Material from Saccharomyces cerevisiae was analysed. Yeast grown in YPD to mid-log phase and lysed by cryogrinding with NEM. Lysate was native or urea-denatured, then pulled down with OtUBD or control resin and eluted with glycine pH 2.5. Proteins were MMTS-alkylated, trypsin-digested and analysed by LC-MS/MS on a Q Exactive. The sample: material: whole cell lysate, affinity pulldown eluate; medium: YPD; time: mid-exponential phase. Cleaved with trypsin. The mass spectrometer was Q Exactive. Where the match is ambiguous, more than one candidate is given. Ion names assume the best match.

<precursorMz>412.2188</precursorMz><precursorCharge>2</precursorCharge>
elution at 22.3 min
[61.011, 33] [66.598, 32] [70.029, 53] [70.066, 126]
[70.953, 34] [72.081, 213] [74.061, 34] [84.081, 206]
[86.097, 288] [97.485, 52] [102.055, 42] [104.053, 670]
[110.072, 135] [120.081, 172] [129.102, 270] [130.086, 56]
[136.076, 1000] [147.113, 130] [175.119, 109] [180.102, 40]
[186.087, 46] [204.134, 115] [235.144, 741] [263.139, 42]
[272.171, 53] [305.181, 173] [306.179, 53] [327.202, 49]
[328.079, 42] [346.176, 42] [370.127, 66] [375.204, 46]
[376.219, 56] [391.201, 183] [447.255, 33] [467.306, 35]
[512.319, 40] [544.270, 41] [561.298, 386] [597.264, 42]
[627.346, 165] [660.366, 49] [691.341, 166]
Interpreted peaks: [(147.113, "y1"), (204.134, "y2"), (305.181, "y3"), (376.219, "y4"), (447.255, "y5"), (561.298, "y6"), (660.366, "y7"), (263.139, "b2"), (129.102, "y1-H2O"), (130.086, "y1-NH3"), (180.102, "y4-NH3(2+)"), (544.270, "y6-NH3"), (235.144, "a2"), (186.087, "int NA"), (72.081, "imm. V"), (74.061, "imm. T"), (84.081, "imm. K-NH3"), (136.076, "imm. Y")]
Rank 1: YVNAATGK
Chance of being right: 99%
Next best: nothing close
Precursor error: -0.6 ppm
Protein match: Ribonucleoside-diphosphate reductase large chain 1 (RNR1, P21524)
Position in protein: 104-111